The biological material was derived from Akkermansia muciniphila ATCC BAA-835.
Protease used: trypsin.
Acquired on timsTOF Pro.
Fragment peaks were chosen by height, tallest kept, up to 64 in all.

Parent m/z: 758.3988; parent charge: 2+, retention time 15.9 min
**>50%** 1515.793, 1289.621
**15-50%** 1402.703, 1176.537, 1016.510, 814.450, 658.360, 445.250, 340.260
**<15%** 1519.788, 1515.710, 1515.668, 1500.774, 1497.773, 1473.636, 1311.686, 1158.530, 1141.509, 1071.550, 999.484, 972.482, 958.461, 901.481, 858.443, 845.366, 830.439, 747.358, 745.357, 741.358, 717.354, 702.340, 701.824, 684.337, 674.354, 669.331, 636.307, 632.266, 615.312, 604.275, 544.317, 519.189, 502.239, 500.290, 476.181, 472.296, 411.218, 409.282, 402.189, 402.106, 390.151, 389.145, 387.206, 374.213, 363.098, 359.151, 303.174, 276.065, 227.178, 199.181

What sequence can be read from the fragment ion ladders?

Converting the precursor at m/z 758.3988 (2+) to neutral mass gives 1514.783 Da.

In the y series, reading runs from the C-terminus and begins at water plus a proton (19.018):
y2 303.174: +284.156 = a gap that could be Q + R
y3 374.213: +71.039 = A
y4 445.250: +71.037 = A
y5 544.317: +99.067 = V
y6 658.360: +114.043 = N
y(n) 814.450: +156.090 = a gap that could be R, or G + V
y(n) 901.481: +87.031 = S
y(n) 1016.510: +115.029 = D
y(n) 1176.537: +160.027 = C(+57.02)
y(n) 1289.621: +113.084 = L/I
y(n) 1402.703: +113.082 = L/I
From the final y ion to the whole peptide (MH+): 113.09 = L/I

b series (read from the N-terminus; start 1.007, a proton):
b2 227.178: +226.171 = a mass that would fit L/I + L/I
b3 340.260: +113.082 = L/I
b4 500.290: +160.030 = C(+57.02)
b5 615.312: +115.022 = D
b6 702.340: +87.028 = S
b(n) 858.443: +156.103 = a gap that could be R, or G + V
b(n) 972.482: +114.039 = N
b(n) 1071.550: +99.068 = V

Reading, N- to C-terminus: LLLC(cam)DS[156.103]NVAA[284.156] (unresolved stretches are given as masses). Any L could be I.

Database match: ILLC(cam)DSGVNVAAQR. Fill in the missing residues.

156.103 = GV (calculated 156.090)
284.156 = QR (calculated 284.160)
Its calculated mass is 1514.788 Da, and the precursor gives 1514.783.

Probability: 99%
Interpreted peaks: 199.181 = a2; 227.178 = b2; 276.065 = internal C(cam)D; 303.174 = y2; 340.260 = b3; 363.098 = internal C(cam)DS; 374.213 = y3; 387.206 = internal LLC(cam); 389.145 = internal LC(cam)D; 445.250 = y4; 472.296 = a4; 476.181 = internal LC(cam)DS; 500.290 = b4; 544.317 = y5; 615.312 = b5; 636.307 = y12-H2O^2; 658.360 = y6; 674.354 = a6; 684.337 = b6-H2O; 702.340 = b6; 741.358 = b7-H2O; 814.450 = y8; 830.439 = a8; 858.443 = b8; 901.481 = y9; 972.482 = b9; 999.484 = y10-NH3; 1016.510 = y10; 1071.550 = b10; 1158.530 = y11-H2O; 1176.537 = y11; 1289.621 = y12; 1402.703 = y13; 1515.793 = prec